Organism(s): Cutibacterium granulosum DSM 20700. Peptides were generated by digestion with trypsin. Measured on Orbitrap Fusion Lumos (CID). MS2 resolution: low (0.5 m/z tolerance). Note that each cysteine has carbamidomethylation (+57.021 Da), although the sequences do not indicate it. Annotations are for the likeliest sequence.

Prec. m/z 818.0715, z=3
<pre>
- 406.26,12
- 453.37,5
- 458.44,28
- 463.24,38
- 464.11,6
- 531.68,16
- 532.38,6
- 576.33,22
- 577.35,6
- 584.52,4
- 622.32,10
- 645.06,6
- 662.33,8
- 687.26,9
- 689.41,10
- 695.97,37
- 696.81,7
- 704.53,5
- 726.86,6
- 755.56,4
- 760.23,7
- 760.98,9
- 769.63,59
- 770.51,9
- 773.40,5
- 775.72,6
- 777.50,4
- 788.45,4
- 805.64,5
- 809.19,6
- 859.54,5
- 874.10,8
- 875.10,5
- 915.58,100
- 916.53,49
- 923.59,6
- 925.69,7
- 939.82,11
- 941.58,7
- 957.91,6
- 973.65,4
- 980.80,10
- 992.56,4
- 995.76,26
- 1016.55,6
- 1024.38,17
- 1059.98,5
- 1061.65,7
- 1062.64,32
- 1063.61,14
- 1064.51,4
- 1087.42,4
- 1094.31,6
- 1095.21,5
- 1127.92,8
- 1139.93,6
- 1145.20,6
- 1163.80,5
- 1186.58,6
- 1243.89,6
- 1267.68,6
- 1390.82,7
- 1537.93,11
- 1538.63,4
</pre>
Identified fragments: 406.26 (y(3)), 458.44 (y(8)++), 463.24 (y(4)), 464.11 (y(4) M+1), 531.68 (y(9)++), 576.33 (y(5)), 577.35 (y(5) M+1), 622.32 (b(12)++), 662.33 (b(6)), 687.26 (b(13)-H2O++ or b(13)-NH3++), 689.41 (y(6)), 695.97 (b(13)++), 769.63 (b(14)++), 915.58 (y(8)), 916.53 (y(8) M+1), 939.82 (y(17)++), 995.76 (b(18)++), 1024.38 (b(19)++), 1062.64 (y(9)), 1063.61 (y(9) M+1), 1186.58 (b(11)), 1390.82 (b(13)), 1537.93 (b(14))
Possible peptides:
  HPGPWSPDQLAGFFPEIIGACR, probability 99%
Mods: only the fixed ones; Chemical formula: C113H162N30O30S; Calculated mass: 2451.1794 Da; Precursor error: +5.4 ppm; Matched intensity: 69%; Backbone bonds with an ion: 10 of 21; Order not shown by the fragments: H1-W5, P7-A11, P15-E16, A20-R22